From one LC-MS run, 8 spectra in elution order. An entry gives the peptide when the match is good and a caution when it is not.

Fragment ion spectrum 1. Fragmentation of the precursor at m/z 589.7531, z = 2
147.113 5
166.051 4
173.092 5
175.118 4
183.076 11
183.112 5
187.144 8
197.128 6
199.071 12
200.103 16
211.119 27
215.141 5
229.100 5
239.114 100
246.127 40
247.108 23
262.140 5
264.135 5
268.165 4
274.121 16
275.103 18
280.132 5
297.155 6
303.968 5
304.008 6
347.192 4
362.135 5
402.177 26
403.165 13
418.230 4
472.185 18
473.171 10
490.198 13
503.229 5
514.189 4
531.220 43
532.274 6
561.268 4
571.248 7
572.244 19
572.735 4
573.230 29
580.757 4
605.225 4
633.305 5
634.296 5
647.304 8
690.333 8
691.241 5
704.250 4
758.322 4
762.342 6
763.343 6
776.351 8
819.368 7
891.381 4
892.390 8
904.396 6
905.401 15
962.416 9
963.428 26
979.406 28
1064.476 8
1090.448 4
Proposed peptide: C(cam)LEEN(deam)NGVDK (prob. 50%); C(cam)IEEN(deam)NGVDK (prob. 30%); C(cam)IEENN(deam)GVDK (prob. 10%)
Peaks accounted for under the best match:
147.113 5 y1
166.051 4 n/a
173.092 5 n/a
175.118 4 n/a
183.076 11 n/a
183.112 5 n/a
187.144 8 n/a
197.128 6 n/a
199.071 12 n/a
200.103 16 n/a
211.119 27 n/a
215.141 5 n/a
229.100 5 n/a
239.114 100 n/a
246.127 40 a2
247.108 23 n/a
262.140 5 y2
264.135 5 n/a
268.165 4 n/a
274.121 16 b2
275.103 18 n/a
280.132 5 n/a
297.155 6 n/a
303.968 5 n/a
304.008 6 n/a
347.192 4 n/a
362.135 5 n/a
402.177 26 n/a
403.165 13 b3
418.230 4 y4
472.185 18 n/a
473.171 10 n/a
490.198 13 n/a
503.229 5 n/a
514.189 4 b4-H2O
531.220 43 n/a
532.274 6 y5
561.268 4 n/a
571.248 7 n/a
572.244 19 n/a
572.735 4 n/a
573.230 29 n/a
580.757 4 parent-H2O++
605.225 4 n/a
633.305 5 n/a
634.296 5 n/a
647.304 8 y6
690.333 8 n/a
691.241 5 n/a
704.250 4 n/a
758.322 4 y7-H2O
762.342 6 n/a
763.343 6 n/a
776.351 8 y7
819.368 7 n/a
891.381 4 n/a
892.390 8 n/a
904.396 6 n/a
905.401 15 y8
962.416 9 n/a
963.428 26 n/a
979.406 28 n/a
1064.476 8 n/a
1090.448 4 n/a

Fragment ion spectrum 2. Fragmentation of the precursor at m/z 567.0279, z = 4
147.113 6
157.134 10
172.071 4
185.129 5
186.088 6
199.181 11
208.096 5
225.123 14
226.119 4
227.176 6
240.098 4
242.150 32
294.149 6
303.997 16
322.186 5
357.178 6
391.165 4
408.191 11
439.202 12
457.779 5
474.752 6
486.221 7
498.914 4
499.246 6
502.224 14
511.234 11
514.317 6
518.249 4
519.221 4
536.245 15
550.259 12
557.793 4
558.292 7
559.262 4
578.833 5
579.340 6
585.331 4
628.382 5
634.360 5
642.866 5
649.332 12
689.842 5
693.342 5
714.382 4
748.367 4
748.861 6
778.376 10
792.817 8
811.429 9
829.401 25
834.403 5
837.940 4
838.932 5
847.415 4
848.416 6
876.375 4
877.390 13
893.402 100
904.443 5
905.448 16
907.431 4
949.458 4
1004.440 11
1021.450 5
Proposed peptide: ANSSTEETC(cam)QELASKPEVRK selected as M+1 (prob. 90%)
Peaks accounted for:
147.113 6 y1
157.134 10 n/a
172.071 4 n/a
185.129 5 n/a
186.088 6 b2
199.181 11 n/a
208.096 5 n/a
225.123 14 n/a
226.119 4 n/a
227.176 6 n/a
240.098 4 n/a
242.150 32 n/a
294.149 6 n/a
303.997 16 n/a
322.186 5 n/a
357.178 6 n/a
391.165 4 n/a
408.191 11 n/a
439.202 12 n/a
457.779 5 y8++
474.752 6 n/a
486.221 7 n/a
498.914 4 n/a
499.246 6 n/a
502.224 14 n/a
511.234 11 n/a
514.317 6 y9++
518.249 4 n/a
519.221 4 n/a
536.245 15 n/a
550.259 12 n/a
557.793 4 n/a
558.292 7 n/a
559.262 4 n/a
578.833 5 y10++
579.340 6 y10++ 13C
585.331 4 n/a
628.382 5 y5
634.360 5 y11-NH3++
642.866 5 y11++
649.332 12 n/a
689.842 5 n/a
693.342 5 n/a
714.382 4 y12-NH3++
748.367 4 n/a
748.861 6 n/a
778.376 10 n/a
792.817 8 n/a
811.429 9 n/a
829.401 25 y14-NH3++
834.403 5 n/a
837.940 4 y14++
838.932 5 n/a
847.415 4 n/a
848.416 6 n/a
876.375 4 n/a
877.390 13 n/a
893.402 100 n/a
904.443 5 n/a
905.448 16 n/a
907.431 4 n/a
949.458 4 n/a
1004.440 11 n/a
1021.450 5 n/a

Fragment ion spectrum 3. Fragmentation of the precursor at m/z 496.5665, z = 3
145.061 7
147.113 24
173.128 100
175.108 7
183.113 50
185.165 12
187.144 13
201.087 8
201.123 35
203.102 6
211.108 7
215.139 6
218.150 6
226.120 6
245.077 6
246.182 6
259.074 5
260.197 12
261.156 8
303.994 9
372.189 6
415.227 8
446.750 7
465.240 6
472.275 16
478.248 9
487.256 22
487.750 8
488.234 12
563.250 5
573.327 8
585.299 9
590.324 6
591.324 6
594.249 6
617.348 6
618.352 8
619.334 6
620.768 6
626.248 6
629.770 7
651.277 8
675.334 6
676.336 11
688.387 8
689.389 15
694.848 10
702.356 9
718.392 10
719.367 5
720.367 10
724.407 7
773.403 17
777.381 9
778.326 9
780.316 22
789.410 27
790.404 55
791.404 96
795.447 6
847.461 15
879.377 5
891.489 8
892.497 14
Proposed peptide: EN(deam)EAQAAAETPEVK (prob. 75%)
Peaks accounted for:
145.061 7 n/a
147.113 24 y1
173.128 100 n/a
175.108 7 n/a
183.113 50 n/a
185.165 12 n/a
187.144 13 n/a
201.087 8 n/a
201.123 35 n/a
203.102 6 n/a
211.108 7 n/a
215.139 6 n/a
218.150 6 n/a
226.120 6 n/a
245.077 6 b2
246.182 6 y2
259.074 5 n/a
260.197 12 n/a
261.156 8 n/a
303.994 9 n/a
372.189 6 n/a
415.227 8 n/a
446.750 7 n/a
465.240 6 n/a
472.275 16 y4
478.248 9 n/a
487.256 22 n/a
487.750 8 n/a
488.234 12 n/a
563.250 5 n/a
573.327 8 y5
585.299 9 n/a
590.324 6 n/a
591.324 6 n/a
594.249 6 n/a
617.348 6 n/a
618.352 8 n/a
619.334 6 n/a
620.768 6 n/a
626.248 6 b6-H2O
629.770 7 n/a
651.277 8 n/a
675.334 6 n/a
676.336 11 n/a
688.387 8 n/a
689.389 15 n/a
694.848 10 n/a
702.356 9 y6
718.392 10 n/a
719.367 5 n/a
720.367 10 n/a
724.407 7 n/a
773.403 17 y7
777.381 9 n/a
778.326 9 n/a
780.316 22 n/a
789.410 27 n/a
790.404 55 n/a
791.404 96 n/a
795.447 6 n/a
847.461 15 n/a
879.377 5 n/a
891.489 8 n/a
892.497 14 n/a

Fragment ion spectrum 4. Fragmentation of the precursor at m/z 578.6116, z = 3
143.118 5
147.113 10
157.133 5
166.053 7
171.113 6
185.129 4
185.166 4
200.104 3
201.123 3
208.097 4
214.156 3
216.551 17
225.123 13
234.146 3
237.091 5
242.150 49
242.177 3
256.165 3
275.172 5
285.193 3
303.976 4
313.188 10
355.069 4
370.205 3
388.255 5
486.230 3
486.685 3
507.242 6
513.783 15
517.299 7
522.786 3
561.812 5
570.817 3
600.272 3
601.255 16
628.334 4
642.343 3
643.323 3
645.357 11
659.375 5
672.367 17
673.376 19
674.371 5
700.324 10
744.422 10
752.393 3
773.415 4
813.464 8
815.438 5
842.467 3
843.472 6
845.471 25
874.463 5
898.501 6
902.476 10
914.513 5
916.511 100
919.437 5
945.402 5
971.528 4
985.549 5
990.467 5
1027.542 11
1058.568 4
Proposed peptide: DRVN(deam)DVC(cam)TNGQDLVK (prob. 85%)
Peaks accounted for:
143.118 5 n/a
147.113 10 y1
157.133 5 n/a
166.053 7 n/a
171.113 6 n/a
185.129 4 n/a
185.166 4 n/a
200.104 3 n/a
201.123 3 n/a
208.097 4 n/a
214.156 3 n/a
216.551 17 n/a
225.123 13 n/a
234.146 3 n/a
237.091 5 n/a
242.150 49 n/a
242.177 3 n/a
256.165 3 n/a
275.172 5 n/a
285.193 3 n/a
303.976 4 n/a
313.188 10 n/a
355.069 4 n/a
370.205 3 n/a
388.255 5 n/a
486.230 3 b4
486.685 3 n/a
507.242 6 n/a
513.783 15 n/a
517.299 7 n/a
522.786 3 n/a
561.812 5 n/a
570.817 3 n/a
600.272 3 n/a
601.255 16 b5
628.334 4 n/a
642.343 3 y6-NH3
643.323 3 n/a
645.357 11 n/a
659.375 5 y6
672.367 17 n/a
673.376 19 n/a
674.371 5 n/a
700.324 10 b6
744.422 10 n/a
752.393 3 n/a
773.415 4 y7
813.464 8 n/a
815.438 5 n/a
842.467 3 n/a
843.472 6 n/a
845.471 25 n/a
874.463 5 y8
898.501 6 n/a
902.476 10 n/a
914.513 5 n/a
916.511 100 n/a
919.437 5 n/a
945.402 5 n/a
971.528 4 n/a
985.549 5 n/a
990.467 5 n/a
1027.542 11 n/a
1058.568 4 n/a

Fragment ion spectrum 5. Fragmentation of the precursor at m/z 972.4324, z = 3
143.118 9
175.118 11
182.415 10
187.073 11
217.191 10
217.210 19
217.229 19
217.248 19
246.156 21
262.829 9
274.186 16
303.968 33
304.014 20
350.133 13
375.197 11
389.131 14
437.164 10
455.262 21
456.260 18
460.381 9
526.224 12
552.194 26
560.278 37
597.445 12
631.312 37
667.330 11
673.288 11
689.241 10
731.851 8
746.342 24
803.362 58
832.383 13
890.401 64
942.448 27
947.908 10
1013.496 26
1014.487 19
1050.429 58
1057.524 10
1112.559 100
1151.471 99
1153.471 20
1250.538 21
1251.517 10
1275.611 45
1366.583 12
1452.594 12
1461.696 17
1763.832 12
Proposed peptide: GLVEEREEAVYGESDVTC(cam)SGDAGQEAR selected as M+2 (prob. 99%)
Peaks accounted for:
143.118 9 a2
175.118 11 y1
182.415 10 n/a
187.073 11 int GE
217.191 10 n/a
217.210 19 n/a
217.229 19 n/a
217.248 19 n/a
246.156 21 y2
262.829 9 n/a
274.186 16 n/a
303.968 33 n/a
304.014 20 n/a
350.133 13 int YGE
375.197 11 y3
389.131 14 int GESD
437.164 10 int YGES
455.262 21 n/a
456.260 18 n/a
460.381 9 n/a
526.224 12 n/a
552.194 26 n/a
560.278 37 y5
597.445 12 n/a
631.312 37 y6
667.330 11 b6-NH3
673.288 11 n/a
689.241 10 n/a
731.851 8 n/a
746.342 24 y7
803.362 58 y8
832.383 13 b15++
890.401 64 y9
942.448 27 b8
947.908 10 n/a
1013.496 26 b9
1014.487 19 n/a
1050.429 58 y10
1057.524 10 n/a
1112.559 100 b10
1151.471 99 y11
1153.471 20 n/a
1250.538 21 y12
1251.517 10 n/a
1275.611 45 b11
1366.583 12 n/a
1452.594 12 y14
1461.696 17 b13
1763.832 12 n/a

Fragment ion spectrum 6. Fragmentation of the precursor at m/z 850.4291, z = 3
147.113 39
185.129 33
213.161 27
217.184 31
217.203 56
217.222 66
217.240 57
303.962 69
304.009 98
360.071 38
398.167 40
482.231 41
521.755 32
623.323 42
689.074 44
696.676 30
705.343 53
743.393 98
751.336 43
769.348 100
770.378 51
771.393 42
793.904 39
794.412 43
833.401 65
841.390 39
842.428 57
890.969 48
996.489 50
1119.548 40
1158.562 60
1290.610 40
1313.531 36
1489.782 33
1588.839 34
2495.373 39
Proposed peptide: EREAGPEPPPPPLSVYQN(deam)GTGTVR (prob. 75%)
Peaks accounted for:
147.113 39 n/a
185.129 33 n/a
213.161 27 n/a
217.184 31 n/a
217.203 56 n/a
217.222 66 n/a
217.240 57 n/a
303.962 69 n/a
304.009 98 n/a
360.071 38 n/a
398.167 40 b3-NH3
482.231 41 b9++
521.755 32 b10-H2O++
623.323 42 n/a
689.074 44 n/a
696.676 30 n/a
705.343 53 y7
743.393 98 n/a
751.336 43 b7-H2O
769.348 100 b7
770.378 51 n/a
771.393 42 n/a
793.904 39 y15++
794.412 43 y15++ 13C
833.401 65 y8
841.390 39 n/a
842.428 57 y16++
890.969 48 y17++
996.489 50 y9
1119.548 40 n/a
1158.562 60 n/a
1290.610 40 n/a
1313.531 36 n/a
1489.782 33 y14
1588.839 34 n/a
2495.373 39 n/a

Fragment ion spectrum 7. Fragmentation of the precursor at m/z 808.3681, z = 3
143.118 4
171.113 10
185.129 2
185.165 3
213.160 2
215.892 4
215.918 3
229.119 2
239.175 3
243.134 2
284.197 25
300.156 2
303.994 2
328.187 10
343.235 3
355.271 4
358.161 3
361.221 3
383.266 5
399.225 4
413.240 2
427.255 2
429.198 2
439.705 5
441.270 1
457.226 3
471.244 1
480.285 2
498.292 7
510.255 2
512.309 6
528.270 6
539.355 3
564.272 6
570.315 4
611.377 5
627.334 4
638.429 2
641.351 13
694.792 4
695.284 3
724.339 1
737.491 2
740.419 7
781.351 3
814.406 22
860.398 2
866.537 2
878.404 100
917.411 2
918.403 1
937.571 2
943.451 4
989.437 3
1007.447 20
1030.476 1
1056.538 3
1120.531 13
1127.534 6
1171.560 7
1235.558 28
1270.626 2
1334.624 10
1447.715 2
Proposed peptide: LATSTDPSC(cam)SGFAPPDFNHC(cam)LK selected as M+1 (prob. 60%)
Peaks accounted for:
143.118 4 n/a
171.113 10 n/a
185.129 2 b2
185.165 3 n/a
213.160 2 n/a
215.892 4 n/a
215.918 3 n/a
229.119 2 n/a
239.175 3 n/a
243.134 2 n/a
284.197 25 n/a
300.156 2 n/a
303.994 2 n/a
328.187 10 n/a
343.235 3 n/a
355.271 4 n/a
358.161 3 n/a
361.221 3 n/a
383.266 5 n/a
399.225 4 n/a
413.240 2 n/a
427.255 2 n/a
429.198 2 n/a
439.705 5 n/a
441.270 1 n/a
457.226 3 n/a
471.244 1 n/a
480.285 2 n/a
498.292 7 n/a
510.255 2 n/a
512.309 6 n/a
528.270 6 n/a
539.355 3 n/a
564.272 6 y9++
570.315 4 n/a
611.377 5 n/a
627.334 4 n/a
638.429 2 n/a
641.351 13 n/a
694.792 4 n/a
695.284 3 n/a
724.339 1 n/a
737.491 2 n/a
740.419 7 n/a
781.351 3 n/a
814.406 22 n/a
860.398 2 n/a
866.537 2 n/a
878.404 100 n/a
917.411 2 y16++
918.403 1 n/a
937.571 2 n/a
943.451 4 n/a
989.437 3 n/a
1007.447 20 n/a
1030.476 1 y8
1056.538 3 n/a
1120.531 13 n/a
1127.534 6 y9
1171.560 7 n/a
1235.558 28 n/a
1270.626 2 n/a
1334.624 10 n/a
1447.715 2 n/a

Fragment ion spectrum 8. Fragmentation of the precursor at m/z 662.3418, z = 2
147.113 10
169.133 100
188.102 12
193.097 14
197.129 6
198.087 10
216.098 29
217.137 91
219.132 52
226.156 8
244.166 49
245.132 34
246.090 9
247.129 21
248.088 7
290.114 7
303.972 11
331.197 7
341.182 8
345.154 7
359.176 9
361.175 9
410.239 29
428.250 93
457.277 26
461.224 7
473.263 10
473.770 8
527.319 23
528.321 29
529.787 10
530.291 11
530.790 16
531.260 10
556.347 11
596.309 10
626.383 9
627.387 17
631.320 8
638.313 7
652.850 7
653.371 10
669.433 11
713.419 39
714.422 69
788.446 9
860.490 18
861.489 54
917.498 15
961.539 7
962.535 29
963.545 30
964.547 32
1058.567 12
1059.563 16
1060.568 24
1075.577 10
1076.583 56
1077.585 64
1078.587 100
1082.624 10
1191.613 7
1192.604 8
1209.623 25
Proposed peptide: GYSVEEVSNLVK (prob. 40%)
Peaks accounted for:
147.113 10 y1
169.133 100 n/a
188.102 12 n/a
193.097 14 a2
197.129 6 n/a
198.087 10 n/a
216.098 29 n/a
217.137 91 n/a
219.132 52 n/a
226.156 8 n/a
244.166 49 n/a
245.132 34 n/a
246.090 9 n/a
247.129 21 n/a
248.088 7 n/a
290.114 7 b3-H2O
303.972 11 n/a
331.197 7 n/a
341.182 8 n/a
345.154 7 n/a
359.176 9 n/a
361.175 9 n/a
410.239 29 n/a
428.250 93 n/a
457.277 26 n/a
461.224 7 n/a
473.263 10 n/a
473.770 8 n/a
527.319 23 n/a
528.321 29 n/a
529.787 10 n/a
530.291 11 n/a
530.790 16 n/a
531.260 10 n/a
556.347 11 n/a
596.309 10 n/a
626.383 9 n/a
627.387 17 n/a
631.320 8 n/a
638.313 7 n/a
652.850 7 n/a
653.371 10 n/a
669.433 11 n/a
713.419 39 n/a
714.422 69 n/a
788.446 9 y7
860.490 18 n/a
861.489 54 n/a
917.498 15 y8
961.539 7 n/a
962.535 29 n/a
963.545 30 n/a
964.547 32 n/a
1058.567 12 n/a
1059.563 16 n/a
1060.568 24 n/a
1075.577 10 n/a
1076.583 56 n/a
1077.585 64 n/a
1078.587 100 n/a
1082.624 10 n/a
1191.613 7 n/a
1192.604 8 n/a
1209.623 25 n/a

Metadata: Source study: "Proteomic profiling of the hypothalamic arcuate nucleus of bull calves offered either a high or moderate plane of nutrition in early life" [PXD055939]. Sample source (organism): Bos taurus. The study asks how a high versus moderate plane of nutrition from 2 to 12 weeks of age affects the proteome of the hypothalamic arcuate nucleus in dairy bull calves, in the context of earlier reproductive development. Arcuate nucleus tissue was collected at 12 weeks of age from calves in both diet groups and analysed by label-free proteomics, alongside miRNA and mRNA sequencing. Conditions of this sample: material: hypothalamic arcuate nucleus. The digesting enzyme was trypsin. The mass spectrometer used was Q Exactive HF, with HCD as the fragmentation method.